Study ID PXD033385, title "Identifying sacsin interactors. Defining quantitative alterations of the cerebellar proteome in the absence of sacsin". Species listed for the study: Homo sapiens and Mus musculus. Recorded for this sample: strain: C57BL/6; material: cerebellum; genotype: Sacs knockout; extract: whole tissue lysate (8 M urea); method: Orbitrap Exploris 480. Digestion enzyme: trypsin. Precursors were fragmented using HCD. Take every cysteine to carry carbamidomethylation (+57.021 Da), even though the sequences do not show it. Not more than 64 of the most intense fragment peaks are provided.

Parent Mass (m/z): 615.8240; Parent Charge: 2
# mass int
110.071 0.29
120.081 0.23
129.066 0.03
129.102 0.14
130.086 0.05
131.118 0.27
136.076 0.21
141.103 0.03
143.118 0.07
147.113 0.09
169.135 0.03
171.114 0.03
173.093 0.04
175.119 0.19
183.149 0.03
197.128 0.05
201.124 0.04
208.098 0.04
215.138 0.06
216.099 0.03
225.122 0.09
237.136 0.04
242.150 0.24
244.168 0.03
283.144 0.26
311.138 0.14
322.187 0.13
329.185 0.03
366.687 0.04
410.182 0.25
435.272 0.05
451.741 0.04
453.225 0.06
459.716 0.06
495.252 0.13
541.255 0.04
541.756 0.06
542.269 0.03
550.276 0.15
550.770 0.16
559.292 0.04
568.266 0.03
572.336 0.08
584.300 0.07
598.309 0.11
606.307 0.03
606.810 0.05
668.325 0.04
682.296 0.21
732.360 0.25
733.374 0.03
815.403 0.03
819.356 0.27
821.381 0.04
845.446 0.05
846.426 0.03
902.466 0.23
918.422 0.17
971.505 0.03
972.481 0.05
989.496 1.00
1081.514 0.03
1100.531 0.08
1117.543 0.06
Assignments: y8 (989.496), imm(H) (110.071), y5 (732.360), b2 (242.150), y7 (902.466), imm(F) (120.081), y1 (175.119), y9-NH3^2+ (550.770), y9-H2O^2+ (550.276), y8^2+ (495.252), y2 (322.187), b2-NH3 (225.122), y4 (572.336), y9-NH3 (1100.531), int. GI-CO (143.118), y9 (1117.543), y6 (845.446), y8-NH3 (972.481), y3 (435.272), y7^2+ (451.741), y5^2+ (366.687), int. GI (171.114), b3 (329.185), int. QS (216.099)
Putative peptide: LQSGICHLFR
Match confidence: high, 99%
PTMs: only the fixed ones
Monoisotopic mass: 1229.6339 Da
Bonds covered: 9 of 9
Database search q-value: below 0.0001
Residues the ladder does not order: none
Apparently also in the isolation window: FYVHNDMFR (2+, m/z 614.78): b2 (311.138), y3 (453.225), y5 (682.296), y6 (819.356), y7 (918.422)